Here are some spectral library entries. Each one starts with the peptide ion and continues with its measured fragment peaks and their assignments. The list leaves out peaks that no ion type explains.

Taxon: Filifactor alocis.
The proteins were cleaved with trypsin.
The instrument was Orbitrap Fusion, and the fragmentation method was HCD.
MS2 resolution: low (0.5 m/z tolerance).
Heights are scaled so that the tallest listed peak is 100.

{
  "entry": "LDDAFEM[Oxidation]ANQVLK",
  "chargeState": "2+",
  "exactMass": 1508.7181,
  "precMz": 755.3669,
  "x": [147.0,201.0,229.0,260.1,344.0,359.3,415.1,534.3,601.4,602.4,672.3,691.3,746.4,819.4,930.4,948.4,949.3,1095.5,1096.5,1166.5],
  "y": [44,19,24,27,68,15,40,15,45,23,46,16,14,55,12,100,21,63,27,12],
  "annotation": ["y1","a2","b2","y2","b3","y3","b4","a5","y5","y5 M+1","y6","b6","p-H2O(2+)","y7","y8-H2O","y8","y8 M+1","y9","y9 M+1","y10"]
}
Assignment confidence: 0.99